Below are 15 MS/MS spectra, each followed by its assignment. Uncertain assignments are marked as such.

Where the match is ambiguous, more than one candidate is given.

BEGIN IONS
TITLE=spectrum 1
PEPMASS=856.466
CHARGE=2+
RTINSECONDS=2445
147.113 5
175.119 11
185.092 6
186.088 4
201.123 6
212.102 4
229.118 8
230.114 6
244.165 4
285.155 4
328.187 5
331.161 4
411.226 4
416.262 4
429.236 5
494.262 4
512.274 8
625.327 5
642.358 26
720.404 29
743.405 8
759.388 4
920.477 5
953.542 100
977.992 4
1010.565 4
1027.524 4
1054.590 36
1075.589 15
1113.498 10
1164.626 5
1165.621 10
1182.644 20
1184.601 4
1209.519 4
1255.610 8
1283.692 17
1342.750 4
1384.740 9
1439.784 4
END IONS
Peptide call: LDVTTQTPLTPEQLR (firm)
Protein's organism: Homo sapiens | Order not shown by the fragments: L1-D2, P8-L9, P11-E12, Q13-L14
Annotated peaks: y8+ = 953.542, y9+ = 1054.590, y5+ = 642.358, y10+ = 1182.644, y11+ = 1283.692, y1+ = 175.119, y10-NH3+ = 1165.621, y12+ = 1384.740, b5-H2O+ = 512.274, y6+ = 743.405, b2+ = 229.118, a2+ = 201.123, int(TQ) = 230.114, b4+ = 429.236, b3+ = 328.187, y10-H2O+ = 1164.626, y5-NH3+ = 625.327, int(TQ-H2O) = 212.102, b4-H2O+ = 411.226, b7+ = 759.388, int(TTQ) = 331.161, y3+ = 416.262

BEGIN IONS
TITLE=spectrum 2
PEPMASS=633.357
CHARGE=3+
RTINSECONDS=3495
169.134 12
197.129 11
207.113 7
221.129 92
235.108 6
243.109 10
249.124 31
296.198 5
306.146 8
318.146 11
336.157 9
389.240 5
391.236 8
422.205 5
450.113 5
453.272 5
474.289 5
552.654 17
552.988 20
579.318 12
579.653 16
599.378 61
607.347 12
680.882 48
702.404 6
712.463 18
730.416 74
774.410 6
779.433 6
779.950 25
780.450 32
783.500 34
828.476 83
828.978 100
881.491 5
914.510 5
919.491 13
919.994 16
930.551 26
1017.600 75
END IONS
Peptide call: AGNPVVFMVQSIINRPR (good)
Protein's organism: Homo sapiens | Order not shown by the fragments: A1-N3, M8-R17
Annotated peaks: y14++ M+1 = 828.978, y14++ = 828.476, y12++ = 730.416, y11++ = 680.882, y13++ M+1 = 780.450, y13++ = 779.950, y14+++ M+1 = 552.988, y14+++ = 552.654, y10++ = 607.347, b3+ = 243.109, int(PVV) = 296.198, b5-NH3+ = 422.205

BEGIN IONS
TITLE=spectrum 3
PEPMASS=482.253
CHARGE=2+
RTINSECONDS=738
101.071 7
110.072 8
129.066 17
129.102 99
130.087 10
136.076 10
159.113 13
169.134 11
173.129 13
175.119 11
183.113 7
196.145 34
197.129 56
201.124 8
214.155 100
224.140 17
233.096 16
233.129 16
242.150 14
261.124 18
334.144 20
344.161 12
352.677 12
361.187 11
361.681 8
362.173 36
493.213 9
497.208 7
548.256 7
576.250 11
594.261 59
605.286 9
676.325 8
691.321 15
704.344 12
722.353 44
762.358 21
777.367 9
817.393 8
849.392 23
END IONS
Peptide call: QLSLQC[Carbamidomethyl]SK (fair)
Annotated peaks: a2+ = 214.155, y1-H2O+ = 129.102, y6+ = 722.353, b2-H2O+ = 224.140, b2+ = 242.150, y6-H2O++ = 352.677, y6-H2O+ = 704.344, y1-NH3+ = 130.087, y6++ = 361.681, b7+ = 817.393, a1+ = 101.071

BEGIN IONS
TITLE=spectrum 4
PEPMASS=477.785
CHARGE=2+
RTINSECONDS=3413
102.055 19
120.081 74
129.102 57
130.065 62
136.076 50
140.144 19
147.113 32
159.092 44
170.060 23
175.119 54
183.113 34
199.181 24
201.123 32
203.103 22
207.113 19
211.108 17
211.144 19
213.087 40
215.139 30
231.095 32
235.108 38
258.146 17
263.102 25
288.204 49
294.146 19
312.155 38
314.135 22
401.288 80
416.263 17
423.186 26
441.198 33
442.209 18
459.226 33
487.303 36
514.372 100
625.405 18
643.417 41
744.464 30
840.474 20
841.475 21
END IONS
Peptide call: [Gln->pyro-Glu]-QVTELLLR (firm)
Protein's organism: Homo sapiens | Order not shown by the fragments: Q1-V2
Annotated peaks: y4+ = 514.372, y3+ = 401.288, y1+ = 175.119, y2+ = 288.204, y5+ = 643.417, b3+ = 312.155, a2+ = 183.113, b4+ = 441.198, y6+ = 744.464, b4-H2O+ = 423.186, b3-H2O+ = 294.146, imm E = 102.055, y5-H2O+ = 625.405, b2+ = 211.108

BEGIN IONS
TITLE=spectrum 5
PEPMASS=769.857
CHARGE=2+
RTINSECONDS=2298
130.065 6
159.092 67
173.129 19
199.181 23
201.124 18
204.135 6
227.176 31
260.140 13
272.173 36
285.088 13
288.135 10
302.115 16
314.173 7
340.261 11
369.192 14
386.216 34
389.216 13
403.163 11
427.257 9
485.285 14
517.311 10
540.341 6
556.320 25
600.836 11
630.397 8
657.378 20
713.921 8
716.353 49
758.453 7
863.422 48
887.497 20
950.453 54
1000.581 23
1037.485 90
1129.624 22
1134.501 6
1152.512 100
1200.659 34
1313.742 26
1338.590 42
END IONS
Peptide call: VTWDSSFC[Carbamidomethyl]AVNPR (firm)
Protein's organism: Homo sapiens | Order not shown by the fragments: V1-T2, P12-R13
Annotated peaks: y10+ = 1152.512, y9+ = 1037.485, imm W = 159.092, y8+ = 950.453, y6+ = 716.353, y7+ = 863.422, y11+ = 1338.590, y2+ = 272.173, y3+ = 386.216, y5+ = 556.320, a2+ = 173.129, b2+ = 201.124, int(WD) = 302.115, y4+ = 485.285, b3-H2O+ = 369.192, int(TW-CO) = 260.140, int(TWD) = 403.163, int(TW) = 288.135, y10-H2O+ = 1134.501

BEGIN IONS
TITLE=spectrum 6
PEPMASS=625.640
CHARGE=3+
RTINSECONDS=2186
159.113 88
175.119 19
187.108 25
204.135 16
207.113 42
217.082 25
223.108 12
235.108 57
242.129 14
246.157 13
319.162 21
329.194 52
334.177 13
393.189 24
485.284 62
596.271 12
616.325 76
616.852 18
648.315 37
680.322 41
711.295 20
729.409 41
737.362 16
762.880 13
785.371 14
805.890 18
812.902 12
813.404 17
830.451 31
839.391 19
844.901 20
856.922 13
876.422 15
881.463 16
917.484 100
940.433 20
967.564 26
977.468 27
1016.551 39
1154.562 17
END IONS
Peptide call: RETFNHLTSWLEDAR (good)
Protein's organism: Homo sapiens | Order not shown by the fragments: R1-N5, S9-D13
Annotated peaks: b5+ = 648.315, y8+ = 977.468, b6++ = 393.189, y1+ = 175.119, y7+ = 876.422, b6+ = 785.371, y2+ = 246.157

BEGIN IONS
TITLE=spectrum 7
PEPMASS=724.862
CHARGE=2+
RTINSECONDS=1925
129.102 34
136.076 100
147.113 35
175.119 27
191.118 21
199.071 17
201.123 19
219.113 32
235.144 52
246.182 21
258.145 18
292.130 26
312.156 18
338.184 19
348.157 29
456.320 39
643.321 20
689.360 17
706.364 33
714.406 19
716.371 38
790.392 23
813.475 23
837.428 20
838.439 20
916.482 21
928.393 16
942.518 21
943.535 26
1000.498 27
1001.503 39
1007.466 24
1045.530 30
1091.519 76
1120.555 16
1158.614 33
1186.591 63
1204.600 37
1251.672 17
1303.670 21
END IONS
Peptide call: VYDEEVEEPVLK (firm)
Order not shown by the fragments: V1-Y2, D3-E4, P9-L11
Annotated peaks: imm Y = 136.076, y10+ = 1186.591, a2+ = 235.144, y4+ = 456.320, y1+ = 147.113, y1-H2O+ = 129.102, y7+ = 813.475, y8+ = 942.518, y6+ = 714.406

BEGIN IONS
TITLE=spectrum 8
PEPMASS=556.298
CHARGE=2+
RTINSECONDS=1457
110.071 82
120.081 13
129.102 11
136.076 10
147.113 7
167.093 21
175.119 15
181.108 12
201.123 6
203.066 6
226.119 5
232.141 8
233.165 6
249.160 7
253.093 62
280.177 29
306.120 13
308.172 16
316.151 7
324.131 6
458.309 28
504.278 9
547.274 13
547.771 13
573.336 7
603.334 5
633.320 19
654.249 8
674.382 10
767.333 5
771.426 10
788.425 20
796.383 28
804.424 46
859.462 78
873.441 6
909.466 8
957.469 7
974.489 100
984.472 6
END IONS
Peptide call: HGIKEVSGER (good)
Protein's organism: Homo sapiens | Order not shown by the fragments: H1-I3, K4-E5, V6-E9
Annotated peaks: imm H = 110.071, y7+ = 804.424, a3+ = 280.177, a2+ = 167.093, b3+ = 308.172, y1+ = 175.119, y5+ = 547.274, int(EVS) = 316.151

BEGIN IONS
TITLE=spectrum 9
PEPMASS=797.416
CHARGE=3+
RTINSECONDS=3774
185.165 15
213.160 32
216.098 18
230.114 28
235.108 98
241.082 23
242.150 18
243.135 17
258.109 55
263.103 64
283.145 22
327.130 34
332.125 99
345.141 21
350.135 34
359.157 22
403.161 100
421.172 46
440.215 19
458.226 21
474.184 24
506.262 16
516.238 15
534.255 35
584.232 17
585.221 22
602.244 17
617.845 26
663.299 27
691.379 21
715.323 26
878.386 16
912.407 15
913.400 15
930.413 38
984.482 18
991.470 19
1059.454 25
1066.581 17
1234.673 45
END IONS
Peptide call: FYTAEVVLALDAIHSMGFIHR (tentative)
Annotated peaks: a2+ = 283.145, y8+ = 984.482

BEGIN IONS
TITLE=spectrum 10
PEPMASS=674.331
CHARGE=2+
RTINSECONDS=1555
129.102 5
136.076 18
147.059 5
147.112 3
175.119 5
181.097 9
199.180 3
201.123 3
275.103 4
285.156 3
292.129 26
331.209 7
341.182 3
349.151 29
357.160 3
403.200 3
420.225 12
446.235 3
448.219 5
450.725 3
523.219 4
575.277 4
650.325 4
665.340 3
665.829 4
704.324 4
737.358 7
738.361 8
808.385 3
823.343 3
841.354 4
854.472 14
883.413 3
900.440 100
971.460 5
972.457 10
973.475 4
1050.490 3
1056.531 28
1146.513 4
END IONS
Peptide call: YQGVPVEEDVGR (firm)
Protein's organism: Homo sapiens | Order not shown by the fragments: Y1-Q2, P5-V6, V10-G11
Annotated peaks: y8+ = 900.440, b3+ = 349.151, y10+ = 1056.531, b2+ = 292.129, imm Y = 136.076, a4+ = 420.225, y3+ = 331.209, b4+ = 448.219, y1+ = 175.119, b2-NH3+ = 275.103, y6+ = 704.324, y5+ = 575.277, y8++ = 450.725, y8-NH3+ = 883.413, y4+ = 446.235, int(QGV) = 285.156

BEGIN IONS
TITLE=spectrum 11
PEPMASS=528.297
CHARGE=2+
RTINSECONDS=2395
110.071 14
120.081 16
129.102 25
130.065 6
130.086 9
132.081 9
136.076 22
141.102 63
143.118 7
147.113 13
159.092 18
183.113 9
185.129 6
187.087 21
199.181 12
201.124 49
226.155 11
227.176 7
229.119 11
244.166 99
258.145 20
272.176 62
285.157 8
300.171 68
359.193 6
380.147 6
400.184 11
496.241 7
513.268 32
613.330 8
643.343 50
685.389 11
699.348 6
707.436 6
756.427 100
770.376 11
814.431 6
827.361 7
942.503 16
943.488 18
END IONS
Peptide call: LWIGNLDPK (firm)
Protein's organism: Homo sapiens | Order not shown by the fragments: G4-L6
Annotated peaks: y7+ = 756.427, y2+ = 244.166, b2+ = 300.171, a2+ = 272.176, y6+ = 643.343, int(LD-CO) = 201.124, y1-H2O+ = 129.102, imm W = 159.092, y8+ = 942.503, y1+ = 147.113, y2-H2O+ = 226.155, int(LD) = 229.119, int(GNLD) = 400.184, y1-NH3+ = 130.086, int(IGN) = 285.157, y3+ = 359.193

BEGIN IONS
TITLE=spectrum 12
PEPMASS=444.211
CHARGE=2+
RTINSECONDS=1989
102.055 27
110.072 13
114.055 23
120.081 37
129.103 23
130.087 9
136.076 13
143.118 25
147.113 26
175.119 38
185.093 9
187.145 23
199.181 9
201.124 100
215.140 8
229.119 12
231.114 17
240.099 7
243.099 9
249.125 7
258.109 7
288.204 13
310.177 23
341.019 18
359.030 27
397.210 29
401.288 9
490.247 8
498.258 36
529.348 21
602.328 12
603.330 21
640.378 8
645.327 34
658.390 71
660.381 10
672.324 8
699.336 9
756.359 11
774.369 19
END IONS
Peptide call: [Acetyl]-AEFTSYK (firm)
Protein's organism: Homo sapiens | Order not shown by the fragments: none
Annotated peaks: imm F = 120.081, y4+ = 498.258, y5+ = 645.327, y3+ = 397.210, imm E = 102.055, y1+ = 147.113, y2+ = 310.177, b1+ = 114.055, y1-H2O+ = 129.103, y6+ = 774.369, imm Y = 136.076, y6-H2O+ = 756.359, y1-NH3+ = 130.087, b2+ = 243.099

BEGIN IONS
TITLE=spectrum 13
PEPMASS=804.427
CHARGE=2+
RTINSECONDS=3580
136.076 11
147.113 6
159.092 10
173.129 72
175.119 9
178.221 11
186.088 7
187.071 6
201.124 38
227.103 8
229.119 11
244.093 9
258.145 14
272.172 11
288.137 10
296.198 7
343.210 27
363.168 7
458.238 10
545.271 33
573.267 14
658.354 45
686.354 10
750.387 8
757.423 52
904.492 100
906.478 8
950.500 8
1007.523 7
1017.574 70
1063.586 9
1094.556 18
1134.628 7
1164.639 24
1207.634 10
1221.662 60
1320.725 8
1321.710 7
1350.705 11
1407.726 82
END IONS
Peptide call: TVGEGFLFVLSDAPR (firm)
Protein's organism: Homo sapiens | Order not shown by the fragments: T1-V2
Annotated peaks: y8+ = 904.492, y13+ = 1407.726, a2+ = 173.129, y9+ = 1017.574, y11+ = 1221.662, y7+ = 757.423, y6+ = 658.354, b2+ = 201.124, y5+ = 545.271, y3+ = 343.210, y10+ = 1164.639, b3+ = 258.145, b6-H2O+ = 573.267, y2+ = 272.172, y12+ = 1350.705, b7-H2O+ = 686.354, y4+ = 458.238, y1+ = 175.119, b10+ = 1063.586, int(GEG) = 244.093, b9+ = 950.500, int(GE) = 187.071

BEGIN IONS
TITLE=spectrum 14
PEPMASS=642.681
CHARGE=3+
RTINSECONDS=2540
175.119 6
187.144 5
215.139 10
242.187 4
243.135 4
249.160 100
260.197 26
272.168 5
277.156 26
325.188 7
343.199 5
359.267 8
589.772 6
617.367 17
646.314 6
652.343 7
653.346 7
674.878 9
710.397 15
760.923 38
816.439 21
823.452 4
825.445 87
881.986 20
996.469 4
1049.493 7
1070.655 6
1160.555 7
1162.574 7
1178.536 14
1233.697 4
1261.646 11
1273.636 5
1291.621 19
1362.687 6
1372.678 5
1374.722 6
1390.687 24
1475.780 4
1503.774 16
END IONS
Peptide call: YLETADYAIREEIVLK (firm)
Protein's organism: Homo sapiens | Order not shown by the fragments: A8-I13, L15-K16
Annotated peaks: a2+ = 249.160, y14++ = 825.445, y13++ = 760.923, b2+ = 277.156, y2+ = 260.197, y14-H2O++ = 816.439, y15++ = 881.986, y10++ = 617.367, y12++ = 710.397, int(LE-CO) = 215.139, y11++ = 674.878, y3+ = 359.267, y9+ = 1070.655, int(LE) = 243.135, y2-H2O+ = 242.187

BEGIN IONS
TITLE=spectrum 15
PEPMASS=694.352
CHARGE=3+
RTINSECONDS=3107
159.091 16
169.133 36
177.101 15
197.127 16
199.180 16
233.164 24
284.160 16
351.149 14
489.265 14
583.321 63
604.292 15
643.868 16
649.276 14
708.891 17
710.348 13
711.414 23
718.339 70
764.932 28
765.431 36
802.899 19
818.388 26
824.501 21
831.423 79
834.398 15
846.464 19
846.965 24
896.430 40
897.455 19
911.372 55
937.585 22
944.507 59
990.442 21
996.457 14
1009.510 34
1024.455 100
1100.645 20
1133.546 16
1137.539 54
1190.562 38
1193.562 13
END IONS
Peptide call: AYNHYFDLIIINDNLDK (firm)
Protein's organism: Homo sapiens | Order not shown by the fragments: A1-Y5, F6-D7, N14-K17
Annotated peaks: b8+ = 1024.455, y7+ = 831.423, y6+ = 718.339, y8+ = 944.507, b7+ = 911.372, b9+ = 1137.539, y5+ = 604.292, b5+ = 649.276, a8+ = 996.457, y4+ = 489.265

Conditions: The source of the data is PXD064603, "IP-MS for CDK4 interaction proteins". Sample origin: Homo sapiens. Conditions of this sample: strain: HEK-293T; material: cells; genotype: Flag-CDK4 overexpression; treatment: anti-Flag immunoprecipitation; time: 48 h after transfection; extract: Flag M2-agarose pull-down, SDS-PAGE. Digested with trypsin. Fragment spectra were generated by HCD and measured on Orbitrap Fusion Lumos.